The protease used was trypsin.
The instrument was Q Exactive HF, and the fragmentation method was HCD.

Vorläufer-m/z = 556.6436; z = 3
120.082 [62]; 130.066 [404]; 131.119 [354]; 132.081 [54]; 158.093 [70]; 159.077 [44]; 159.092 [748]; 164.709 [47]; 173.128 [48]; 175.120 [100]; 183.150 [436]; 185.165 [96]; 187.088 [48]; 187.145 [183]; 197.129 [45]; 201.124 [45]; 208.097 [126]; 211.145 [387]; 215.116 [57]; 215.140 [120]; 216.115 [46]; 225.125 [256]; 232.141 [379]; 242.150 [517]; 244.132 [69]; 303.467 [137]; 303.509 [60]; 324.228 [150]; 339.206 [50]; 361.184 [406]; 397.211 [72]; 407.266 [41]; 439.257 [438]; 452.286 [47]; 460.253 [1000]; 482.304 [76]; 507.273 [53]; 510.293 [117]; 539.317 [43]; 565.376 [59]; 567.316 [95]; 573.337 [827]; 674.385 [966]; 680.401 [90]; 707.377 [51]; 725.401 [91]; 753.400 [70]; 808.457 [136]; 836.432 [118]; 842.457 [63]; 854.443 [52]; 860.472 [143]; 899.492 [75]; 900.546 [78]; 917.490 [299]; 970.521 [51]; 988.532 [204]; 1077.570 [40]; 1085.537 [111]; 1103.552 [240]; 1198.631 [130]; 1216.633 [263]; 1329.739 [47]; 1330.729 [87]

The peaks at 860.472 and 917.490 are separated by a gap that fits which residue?
Subtraction gives 57.018, which matches the residue mass of glycine (G) (57.021).

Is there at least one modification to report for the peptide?
No, there is none to report.

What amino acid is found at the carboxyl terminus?
That is arginine (R).

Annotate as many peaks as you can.
175.120 y1 +R, 232.141 y2 +G, 361.184 y3 +E, 460.253 y4 +V, 573.337 y5 +L, 674.385 y6 +T, 860.472 y7 +W, 917.490 y8 +G, 988.532 y9 +A, 1103.552 y10 +D, 1216.633 y11 +L, 1329.739 y12 +L, 242.150 b2 +LQ, 339.206 b3 +P, 452.286 b4 +L, 565.376 b5 +L, 680.401 b6 +D, 808.457 b8 +AG, 158.093 y1-NH3, 215.116 y2-NH3, 842.457 y7-H2O, 970.521 y9-H2O, 1085.537 y10-H2O, 1198.631 y11-H2O, 225.125 b2-NH3, 1077.570 b10-H2O, 183.150 int PL-CO, 187.145 int TL-CO, 197.129 int TL-H2O, 211.145 int PL, 215.140 int TL, 324.228 int PLL, 439.257 int PLLD, 510.293 int PLLDA, 567.316 int PLLDAG, 159.092 Imm-W

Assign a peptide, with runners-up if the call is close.
#1 LQPLLDAGWTLVEGR - firm

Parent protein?
Pterin-4-alpha-carbinolamine dehydratase (Pcd, O76454), residues 105 to 119.

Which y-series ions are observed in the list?
y1, y2, y3, y4, y5, y6, y7, y8, y9, y10, y11 and y12.

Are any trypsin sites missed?
No, none.

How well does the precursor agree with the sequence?
Error in ppm: +2.8 (calculated m/z 556.6420).